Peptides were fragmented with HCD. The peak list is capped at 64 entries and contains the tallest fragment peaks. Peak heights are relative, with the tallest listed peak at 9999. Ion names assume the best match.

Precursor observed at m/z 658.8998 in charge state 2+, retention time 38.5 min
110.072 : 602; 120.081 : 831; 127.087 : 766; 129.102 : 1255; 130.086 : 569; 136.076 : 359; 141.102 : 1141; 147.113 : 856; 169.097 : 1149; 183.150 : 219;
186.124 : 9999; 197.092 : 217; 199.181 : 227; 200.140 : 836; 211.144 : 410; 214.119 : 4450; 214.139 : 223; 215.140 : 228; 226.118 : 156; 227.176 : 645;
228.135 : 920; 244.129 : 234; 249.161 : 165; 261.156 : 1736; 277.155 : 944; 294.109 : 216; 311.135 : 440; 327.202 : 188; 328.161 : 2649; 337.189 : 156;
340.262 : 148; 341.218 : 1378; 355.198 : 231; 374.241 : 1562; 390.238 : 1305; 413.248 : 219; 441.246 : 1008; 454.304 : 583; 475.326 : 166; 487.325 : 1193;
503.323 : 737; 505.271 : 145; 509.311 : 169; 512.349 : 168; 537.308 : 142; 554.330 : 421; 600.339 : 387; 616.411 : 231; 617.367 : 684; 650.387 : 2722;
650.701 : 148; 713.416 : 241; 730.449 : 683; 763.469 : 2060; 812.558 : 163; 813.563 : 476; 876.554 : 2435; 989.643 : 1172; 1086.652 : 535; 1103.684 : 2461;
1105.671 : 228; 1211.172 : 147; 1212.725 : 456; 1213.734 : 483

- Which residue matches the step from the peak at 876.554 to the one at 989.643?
  The residue mass of leucine or isoleucine (L/I) is 113.084, which matches the gap of 113.089.

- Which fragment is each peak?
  {"147.11": "y(1) +K", "261.16": "y(2) +N", "374.24": "y(3) +L", "487.33": "y(4) +L", "650.39": "y(5) +Y", "763.47": "y(6) +I", "876.55": "y(7) +L", "989.64": "y(8) +L", "1103.68": "y(9) +N", "214.12": "b(2) +NV", "328.16": "b(3) +N", "441.25": "b(4) +L", "554.33": "b(5) +L", "129.10": "y(1)-H2O", "130.09": "y(1)-NH3", "244.13": "y(2)-NH3", "1086.65": "y(9)-NH3", "197.09": "b(2)-NH3", "311.14": "b(3)-NH3", "537.31": "b(5)-NH3", "186.12": "a(2)", "413.25": "a(4)", "199.18": "internal LL-CO", "200.14": "internal NL-CO", "227.18": "internal LL", "228.14": "internal NL", "249.16": "internal IY-CO", "277.16": "internal IY", "327.20": "internal VNL", "340.26": "internal LLI", "341.22": "internal NLL", "390.24": "internal LIY", "454.30": "internal NLLI", "503.32": "internal LLIY", "136.08": "immonium Y"}

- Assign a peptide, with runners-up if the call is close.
  NVNLLIYLLNK [confident, 99%]